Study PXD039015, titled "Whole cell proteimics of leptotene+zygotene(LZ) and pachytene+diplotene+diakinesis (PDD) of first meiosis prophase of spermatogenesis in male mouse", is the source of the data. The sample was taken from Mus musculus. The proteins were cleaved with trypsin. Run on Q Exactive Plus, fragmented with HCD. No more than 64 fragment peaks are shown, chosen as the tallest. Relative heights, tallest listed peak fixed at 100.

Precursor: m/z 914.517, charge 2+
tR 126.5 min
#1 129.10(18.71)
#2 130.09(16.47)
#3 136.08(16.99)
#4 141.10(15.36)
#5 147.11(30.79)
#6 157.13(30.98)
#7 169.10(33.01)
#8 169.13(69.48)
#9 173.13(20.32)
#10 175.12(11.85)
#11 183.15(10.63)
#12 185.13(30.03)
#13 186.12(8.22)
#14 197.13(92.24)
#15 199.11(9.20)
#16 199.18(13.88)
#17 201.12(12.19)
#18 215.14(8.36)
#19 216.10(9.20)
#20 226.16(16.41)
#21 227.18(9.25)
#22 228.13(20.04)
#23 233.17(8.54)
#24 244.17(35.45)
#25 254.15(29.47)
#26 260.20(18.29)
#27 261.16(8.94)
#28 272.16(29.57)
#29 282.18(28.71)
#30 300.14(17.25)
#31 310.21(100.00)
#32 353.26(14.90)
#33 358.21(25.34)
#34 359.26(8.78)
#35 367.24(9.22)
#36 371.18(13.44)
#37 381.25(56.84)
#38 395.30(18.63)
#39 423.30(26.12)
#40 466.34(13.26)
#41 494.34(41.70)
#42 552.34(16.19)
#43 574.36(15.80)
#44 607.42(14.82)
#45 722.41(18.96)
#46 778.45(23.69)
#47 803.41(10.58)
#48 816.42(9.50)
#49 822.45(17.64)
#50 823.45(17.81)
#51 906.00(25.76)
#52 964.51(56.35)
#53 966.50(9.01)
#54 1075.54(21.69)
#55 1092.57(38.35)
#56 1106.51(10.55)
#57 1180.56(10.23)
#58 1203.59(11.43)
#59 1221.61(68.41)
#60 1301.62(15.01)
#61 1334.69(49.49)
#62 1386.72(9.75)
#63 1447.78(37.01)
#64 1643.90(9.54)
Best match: ALPVLIEQGEGFSQVLK (high, 99%)
Chemical formula: C84H138N20O25 | Theoretical neutral mass: 1827.0142 Da | Explained intensity: 69% | Bond coverage: 12 of 16 | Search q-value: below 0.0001 | Protein: Kinetochore-associated protein NSL1 homolog (Nsl1, Q8K305) | Position in protein: 190-206 | Organism: Mus musculus | Order taken from the database: A1-L2, G9-E10, G11-F12, S13-Q14
Peaks accounted for: 129.10 -> y1-H2O, 130.09 -> y1-NH3, 147.11 -> y1, 157.13 -> a2, 169.13 -> internal PV-CO, 185.13 -> b2, 197.13 -> internal PV, 199.18 -> internal LI-CO, 216.10 -> internal SQ, 227.18 -> internal LI, 228.13 -> internal QV, 260.20 -> y2, 282.18 -> b3, 310.21 -> internal LPV, 353.26 -> a4, 359.26 -> y3, 381.25 -> b4, 423.30 -> internal LPVL, 466.34 -> a5, 494.34 -> b5, 552.34 -> internal PVLIE, 574.36 -> y5, 607.42 -> b6, 778.45 -> y7, 822.45 -> y15++, 906.00 -> prec-NH3++, 964.51 -> y9, 1075.54 -> y10-NH3, 1092.57 -> y10, 1203.59 -> y11-H2O, 1221.61 -> y11, 1334.69 -> y12, 1447.78 -> y13, 1643.90 -> y15